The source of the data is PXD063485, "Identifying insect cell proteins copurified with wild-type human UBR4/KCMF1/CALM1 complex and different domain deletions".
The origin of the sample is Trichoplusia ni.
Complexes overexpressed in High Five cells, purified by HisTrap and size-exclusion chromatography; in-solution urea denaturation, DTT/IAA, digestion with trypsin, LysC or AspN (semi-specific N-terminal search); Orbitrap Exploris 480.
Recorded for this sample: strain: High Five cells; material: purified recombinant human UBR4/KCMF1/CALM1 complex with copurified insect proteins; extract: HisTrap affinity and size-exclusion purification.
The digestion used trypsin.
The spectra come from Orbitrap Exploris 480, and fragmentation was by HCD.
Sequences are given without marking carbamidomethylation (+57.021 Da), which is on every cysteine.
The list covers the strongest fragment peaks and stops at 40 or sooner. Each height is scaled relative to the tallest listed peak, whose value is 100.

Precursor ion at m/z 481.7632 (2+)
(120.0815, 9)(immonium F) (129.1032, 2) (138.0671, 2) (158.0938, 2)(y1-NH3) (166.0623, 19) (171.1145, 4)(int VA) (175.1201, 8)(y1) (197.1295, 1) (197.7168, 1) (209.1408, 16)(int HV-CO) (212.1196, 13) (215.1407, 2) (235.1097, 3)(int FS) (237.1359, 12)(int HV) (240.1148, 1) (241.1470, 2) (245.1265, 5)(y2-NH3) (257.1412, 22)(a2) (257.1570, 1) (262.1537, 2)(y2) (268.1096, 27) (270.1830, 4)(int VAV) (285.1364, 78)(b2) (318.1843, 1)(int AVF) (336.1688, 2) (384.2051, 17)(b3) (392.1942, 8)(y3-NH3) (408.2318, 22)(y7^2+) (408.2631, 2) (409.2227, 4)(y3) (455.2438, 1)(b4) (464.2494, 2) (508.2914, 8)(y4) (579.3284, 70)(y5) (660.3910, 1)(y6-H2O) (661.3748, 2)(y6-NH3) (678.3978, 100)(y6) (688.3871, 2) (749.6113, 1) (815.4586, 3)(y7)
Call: FHVAVFSR
Conf.: 99%
Theoretical neutral mass: 961.5134 Da | Bond coverage: 7 of 7 | Measured neutral mass: 961.512 Da | Order not fixed by the main ion series: none